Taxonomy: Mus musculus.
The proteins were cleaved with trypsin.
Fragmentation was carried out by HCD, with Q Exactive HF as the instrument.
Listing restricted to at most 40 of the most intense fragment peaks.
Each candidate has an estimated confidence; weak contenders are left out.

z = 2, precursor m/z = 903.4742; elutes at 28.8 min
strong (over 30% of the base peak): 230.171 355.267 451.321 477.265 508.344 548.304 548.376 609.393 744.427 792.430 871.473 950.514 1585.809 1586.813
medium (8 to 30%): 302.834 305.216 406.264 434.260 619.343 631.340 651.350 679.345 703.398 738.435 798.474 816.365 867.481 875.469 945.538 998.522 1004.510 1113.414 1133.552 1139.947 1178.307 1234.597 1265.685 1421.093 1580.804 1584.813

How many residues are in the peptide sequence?
11 amino acid residues.

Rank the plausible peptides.
1) [+304.2071]-GDAMIM[+15.9949]EETGK[+304.2071] | 0.99

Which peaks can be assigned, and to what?
| m/z | ion |
|---|---|
| 871.473 | precursor-CH4SO(2+) |
| 477.265 | b2 |
| 508.344 | y2 |
| 548.304 | b3 |
| 792.430 | b5 |
| 950.514 | y6-CH4SO |
| 609.393 | y3 |
| 451.321 | y1 |
| 679.345 | b4 |
| 867.481 | y5 |
| 305.216 | tag ion |
| 738.435 | y4 |
| 1004.510 | b7-CH4SO |
| 1133.552 | b8-CH4SO |
| 875.469 | b6-CH4SO |
| 1234.597 | b9-CH4SO |
| 651.350 | a4 |
| 1265.685 | y9-CH4SO |